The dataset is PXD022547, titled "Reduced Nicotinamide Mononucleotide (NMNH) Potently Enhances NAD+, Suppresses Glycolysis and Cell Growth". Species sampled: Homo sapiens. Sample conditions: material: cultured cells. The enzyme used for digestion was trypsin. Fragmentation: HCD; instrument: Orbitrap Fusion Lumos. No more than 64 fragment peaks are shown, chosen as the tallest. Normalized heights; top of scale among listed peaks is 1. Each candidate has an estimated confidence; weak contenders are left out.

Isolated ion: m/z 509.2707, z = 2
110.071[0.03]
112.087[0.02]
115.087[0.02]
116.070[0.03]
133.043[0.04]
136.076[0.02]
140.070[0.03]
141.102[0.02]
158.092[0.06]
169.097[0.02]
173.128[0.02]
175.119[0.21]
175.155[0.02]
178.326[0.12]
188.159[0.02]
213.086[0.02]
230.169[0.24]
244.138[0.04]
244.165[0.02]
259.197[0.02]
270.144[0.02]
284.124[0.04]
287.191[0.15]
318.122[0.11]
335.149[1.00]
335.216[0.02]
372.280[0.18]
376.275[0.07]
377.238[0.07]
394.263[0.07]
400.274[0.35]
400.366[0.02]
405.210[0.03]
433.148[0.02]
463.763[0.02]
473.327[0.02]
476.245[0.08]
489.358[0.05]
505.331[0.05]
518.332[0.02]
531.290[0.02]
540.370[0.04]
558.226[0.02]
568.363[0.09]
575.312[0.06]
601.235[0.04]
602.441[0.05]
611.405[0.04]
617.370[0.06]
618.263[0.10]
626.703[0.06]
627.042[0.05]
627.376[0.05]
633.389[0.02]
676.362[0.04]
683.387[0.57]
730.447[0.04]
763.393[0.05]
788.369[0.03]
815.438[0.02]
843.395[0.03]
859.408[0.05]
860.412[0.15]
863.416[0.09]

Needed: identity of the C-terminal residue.
Arginine, R.

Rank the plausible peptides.
[TMT6plex]-GLPADC[Carbamidomethyl]R
Estimated confidence: 0.95

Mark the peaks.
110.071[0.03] none
112.087[0.02] R-NH3 immonium
115.087[0.02] none
116.070[0.03] none
133.043[0.04] C(cam) immonium
136.076[0.02] none
140.070[0.03] none
141.102[0.02] int. PA-CO
158.092[0.06] y_1-NH3+
169.097[0.02] int. PA
173.128[0.02] none
175.119[0.21] y_1+
175.155[0.02] none
178.326[0.12] none
188.159[0.02] none
213.086[0.02] none
230.169[0.24] intact tag
244.138[0.04] none
244.165[0.02] none
259.197[0.02] a_1+
270.144[0.02] none
284.124[0.04] int. PAD
287.191[0.15] b_1+
318.122[0.11] y_2-NH3+
335.149[1.00] y_2+
335.216[0.02] none
372.280[0.18] a_2+
376.275[0.07] none
377.238[0.07] none
394.263[0.07] none
400.274[0.35] b_2+
400.366[0.02] none
405.210[0.03] none
433.148[0.02] y_3-NH3+
463.763[0.02] none
473.327[0.02] none
476.245[0.08] none
489.358[0.05] none
505.331[0.05] none
518.332[0.02] none
531.290[0.02] none
540.370[0.04] a_4+
558.226[0.02] none
568.363[0.09] b_4+
575.312[0.06] none
601.235[0.04] y_5-NH3+
602.441[0.05] none
611.405[0.04] none
617.370[0.06] none
618.263[0.10] y_5+
626.703[0.06] none
627.042[0.05] none
627.376[0.05] none
633.389[0.02] none
676.362[0.04] none
683.387[0.57] b_5+
730.447[0.04] none
763.393[0.05] none
788.369[0.03] none
815.438[0.02] none
843.395[0.03] none
859.408[0.05] none
860.412[0.15] none
863.416[0.09] none

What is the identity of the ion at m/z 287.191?
The identity of the m/z 287.191 peak is b_1+: the first residue (G), charge 1+.

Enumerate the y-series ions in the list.
y1, y2 and y5.

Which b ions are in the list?
b1, b2, b4 and b5.